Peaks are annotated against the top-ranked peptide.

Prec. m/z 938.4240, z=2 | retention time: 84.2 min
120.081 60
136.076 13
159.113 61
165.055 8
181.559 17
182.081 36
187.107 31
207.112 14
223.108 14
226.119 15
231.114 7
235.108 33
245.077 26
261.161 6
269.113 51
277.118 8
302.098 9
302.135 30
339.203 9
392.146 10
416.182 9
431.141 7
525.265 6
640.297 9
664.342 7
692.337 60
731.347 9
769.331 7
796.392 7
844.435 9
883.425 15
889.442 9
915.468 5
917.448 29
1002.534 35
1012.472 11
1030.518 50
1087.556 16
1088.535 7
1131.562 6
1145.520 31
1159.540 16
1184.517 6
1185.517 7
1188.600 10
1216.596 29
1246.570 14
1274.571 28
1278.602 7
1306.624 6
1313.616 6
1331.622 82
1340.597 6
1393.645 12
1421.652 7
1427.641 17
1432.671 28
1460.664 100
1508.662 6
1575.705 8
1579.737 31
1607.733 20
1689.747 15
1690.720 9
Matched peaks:
ion	m/z
F immonium	120.081
Y immonium	136.076
a2	159.113
y1	182.081
b2	187.107
internal-FS-CO	207.112
internal-PQ	226.119
internal-FS	235.108
internal-ED	245.077
y2	269.113
internal-EF	277.118
internal-GED	302.098
b3	302.135
internal-PQL	339.203
internal-DEF	392.146
y3	416.182
internal-GEDE	431.141
internal-PQLGE	525.265
internal-PQLGED	640.297
a6	664.342
b6	692.337
b8	917.448
b10	1087.556
y10	1184.517
y10 isotope	1185.517
a11	1188.600
b11	1216.596
b12-H2O	1313.616
b12	1331.622
y11	1340.597
y12	1427.641
a13	1432.671
b13	1460.664
a14	1579.737
b14	1607.733
y14	1689.747
Proposed peptide: SVDFSRPQLGEDEFSY
ID confidence: very strong
Modifications: none
Monoisotopic mass: 1874.8323 Da
Matched intensity: 71%
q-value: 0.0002
Species: Homo sapiens
Neutral mass: 1874.833 Da

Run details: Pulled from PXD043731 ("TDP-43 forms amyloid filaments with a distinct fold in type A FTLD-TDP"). Sample: Homo sapiens. The digest was prepared with chymotrypsin. The spectra come from Orbitrap Eclipse, and fragmentation was by HCD.